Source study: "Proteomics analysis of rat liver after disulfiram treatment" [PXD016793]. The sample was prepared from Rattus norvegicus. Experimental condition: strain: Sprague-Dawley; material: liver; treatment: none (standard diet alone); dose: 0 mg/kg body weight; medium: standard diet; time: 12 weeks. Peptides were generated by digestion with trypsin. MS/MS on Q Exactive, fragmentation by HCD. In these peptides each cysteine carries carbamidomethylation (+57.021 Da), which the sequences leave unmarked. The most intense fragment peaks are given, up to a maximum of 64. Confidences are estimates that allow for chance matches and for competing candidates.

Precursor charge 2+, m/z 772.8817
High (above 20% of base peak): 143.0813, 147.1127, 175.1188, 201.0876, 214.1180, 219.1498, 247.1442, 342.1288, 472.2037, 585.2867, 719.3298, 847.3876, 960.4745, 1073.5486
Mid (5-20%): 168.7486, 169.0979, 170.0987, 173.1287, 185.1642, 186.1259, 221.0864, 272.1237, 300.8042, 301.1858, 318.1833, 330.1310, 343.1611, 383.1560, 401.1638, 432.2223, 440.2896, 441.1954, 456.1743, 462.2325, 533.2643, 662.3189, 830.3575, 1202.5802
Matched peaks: 175.1188 y_1, 462.2325 y_4, 533.2643 y_5, 719.3298 y_7, 847.3876 y_8, 960.4745 y_9, 1073.5486 y_10, 143.0813 b_2, 214.1180 b_3, 343.1611 b_4, 472.2037 b_5, 585.2867 b_6, 830.3575 y_8-NH3, 186.1259 a_3, 201.0876 internal AE, 272.1237 internal AAE, 330.1310 internal AEE, 401.1638 internal AAEE
Peptide call: AAAEELLQGEASAER (secure)
Chemical formula: C63H105N19O26 | Calculated monoisotopic mass: 1543.7478 Da | Bond coverage: 10 of 14 | Taxon: Rattus norvegicus | Observed mass: 1543.749 Da